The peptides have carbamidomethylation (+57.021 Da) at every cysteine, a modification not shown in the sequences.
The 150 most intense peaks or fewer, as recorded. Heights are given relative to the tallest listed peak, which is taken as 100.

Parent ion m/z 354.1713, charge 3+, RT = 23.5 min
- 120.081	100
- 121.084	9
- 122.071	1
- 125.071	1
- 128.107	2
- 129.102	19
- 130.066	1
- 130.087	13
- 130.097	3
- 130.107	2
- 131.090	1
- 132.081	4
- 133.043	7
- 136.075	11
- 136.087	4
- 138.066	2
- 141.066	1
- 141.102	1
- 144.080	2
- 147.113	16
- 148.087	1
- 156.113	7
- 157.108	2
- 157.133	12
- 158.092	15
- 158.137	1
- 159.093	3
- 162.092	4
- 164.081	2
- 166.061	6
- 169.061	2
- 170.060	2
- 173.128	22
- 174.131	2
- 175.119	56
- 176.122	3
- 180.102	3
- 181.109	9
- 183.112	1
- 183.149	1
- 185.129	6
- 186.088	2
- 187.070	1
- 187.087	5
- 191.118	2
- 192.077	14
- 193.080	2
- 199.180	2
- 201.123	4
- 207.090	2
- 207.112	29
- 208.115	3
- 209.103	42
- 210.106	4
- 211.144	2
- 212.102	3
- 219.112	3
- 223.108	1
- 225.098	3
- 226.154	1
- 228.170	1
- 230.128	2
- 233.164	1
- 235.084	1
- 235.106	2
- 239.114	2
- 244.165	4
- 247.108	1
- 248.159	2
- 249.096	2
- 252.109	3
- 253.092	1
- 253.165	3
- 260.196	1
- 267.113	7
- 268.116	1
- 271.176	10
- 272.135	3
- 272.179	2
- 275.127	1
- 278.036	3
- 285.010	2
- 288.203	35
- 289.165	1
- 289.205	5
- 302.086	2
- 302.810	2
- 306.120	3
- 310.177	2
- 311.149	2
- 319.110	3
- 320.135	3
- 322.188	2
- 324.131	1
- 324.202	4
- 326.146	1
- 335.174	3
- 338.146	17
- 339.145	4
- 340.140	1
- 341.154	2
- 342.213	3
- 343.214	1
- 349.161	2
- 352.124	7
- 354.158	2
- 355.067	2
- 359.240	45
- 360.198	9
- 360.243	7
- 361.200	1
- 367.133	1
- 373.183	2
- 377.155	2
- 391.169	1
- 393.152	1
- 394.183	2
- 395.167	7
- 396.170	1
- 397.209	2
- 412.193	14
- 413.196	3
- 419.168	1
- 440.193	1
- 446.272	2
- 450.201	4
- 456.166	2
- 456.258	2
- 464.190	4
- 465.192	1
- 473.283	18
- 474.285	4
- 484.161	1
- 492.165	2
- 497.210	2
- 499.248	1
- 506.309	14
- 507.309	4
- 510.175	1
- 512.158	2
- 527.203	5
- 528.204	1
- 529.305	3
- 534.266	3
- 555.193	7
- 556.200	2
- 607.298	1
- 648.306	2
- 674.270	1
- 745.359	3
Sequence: AHEGCFALR
Reliability: high, 99%
Monoisotopic mass: 1059.4920 Da | Error: +0.1 ppm | Matched intensity: 53% | Taxon: Proteus mirabilis | Precursor neutral mass: 1059.492 Da
Marked peaks: 175.12 y_1, 288.20 y_2, 359.24 y_3, 506.31 y_4, 209.10 b_2, 338.15 b_3, 395.17 b_4, 555.19 b_5, 157.11 y_1-H2O, 158.09 y_1-NH3, 271.18 y_2-NH3, 342.21 y_3-NH3, 320.14 b_3-H2O, 377.16 b_4-H2O, 181.11 a_2, 527.20 a_5, 157.13 internal-AL-CO, 169.06 internal-EG-H2O, 185.13 internal-AL, 187.07 internal-EG, 191.12 internal-FA-CO, 219.11 internal-FA, 306.12 internal-HEG-H2O, 324.13 internal-HEG, 484.16 internal-HEGC, 120.08 imm. F, 133.04 imm. C(cam), 121.08 imm. F isotope, 158.14 internal-AL-CO isotope, 176.12 y_1 isotope, 210.11 b_2 isotope, 272.18 y_2-NH3 isotope, 289.21 y_2 isotope, 343.21 y_3-NH3 isotope, 360.24 y_3 isotope, 396.17 b_4 isotope, 507.31 y_4 isotope, 528.20 a_5 isotope, 556.20 b_5 isotope
Further peaks fit a co-eluting peptide: SLIPNHSYK, 3+, precursor 353.53. Ions: 147.11 y_1, 201.12 b_2, 310.18 y_2, 397.21 y_3, 534.27 y_4, 648.31 y_5, 745.36 y_6

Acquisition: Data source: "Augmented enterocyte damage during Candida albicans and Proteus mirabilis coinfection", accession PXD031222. Species listed for the study: Candida albicans and Proteus mirabilis HI4320. The sample: strain: HI4320; medium: KBM cell culture medium; treatment: none (unconditioned medium); time: 5 h. Proteins were cut into peptides with trypsin. Instrument of acquisition: Q Exactive HF.